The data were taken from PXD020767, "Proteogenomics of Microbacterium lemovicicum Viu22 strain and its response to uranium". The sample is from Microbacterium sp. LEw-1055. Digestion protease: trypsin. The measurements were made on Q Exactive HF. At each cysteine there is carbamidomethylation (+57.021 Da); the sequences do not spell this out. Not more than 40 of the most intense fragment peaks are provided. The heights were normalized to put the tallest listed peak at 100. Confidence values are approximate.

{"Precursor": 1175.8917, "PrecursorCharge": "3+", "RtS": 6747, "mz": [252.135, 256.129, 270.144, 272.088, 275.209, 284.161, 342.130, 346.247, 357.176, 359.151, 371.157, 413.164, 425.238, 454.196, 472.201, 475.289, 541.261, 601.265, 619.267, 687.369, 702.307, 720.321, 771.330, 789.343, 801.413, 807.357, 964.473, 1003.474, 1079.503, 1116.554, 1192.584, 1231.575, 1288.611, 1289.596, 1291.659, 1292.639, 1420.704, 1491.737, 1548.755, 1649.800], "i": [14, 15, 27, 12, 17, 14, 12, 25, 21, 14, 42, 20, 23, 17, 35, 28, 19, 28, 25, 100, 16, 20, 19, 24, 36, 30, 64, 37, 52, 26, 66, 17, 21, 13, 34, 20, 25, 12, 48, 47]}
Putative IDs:
1. TPASDFTSPVIDGWSDSLTGAEVLDYNPDEAKK, 0.98
Modifications: none
Chemical formula: C155H233N37O57
Cleavages seen: 23 of 32
Observed mass: 3524.653 Da
Order not shown by the fragments: T1-A3, P9-V10, W14-L18, P28-D29
Fragment ions: b3-H2O = 252.135, int PAS = 256.129, b3 = 270.144, y2 = 275.209, int SPV = 284.161, int PDE = 342.130, y3 = 346.247, b4 = 357.176, int PASD = 371.157, int PDEA = 413.164, int PVID = 425.238, b5-H2O = 454.196, b5 = 472.201, y4 = 475.289, int PDEAK = 541.261, b6-H2O = 601.265, b6 = 619.267, y6 = 687.369, b7-H2O = 702.307, b7 = 720.321, b8-H2O = 789.343, y7 = 801.413, b8 = 807.357, y8 = 964.473, b10 = 1003.474, y9 = 1079.503, b11 = 1116.554, y10 = 1192.584, b12 = 1231.575, b13 = 1288.611, y11 = 1291.659, y12 = 1420.704, y13 = 1491.737, y14 = 1548.755, y15 = 1649.800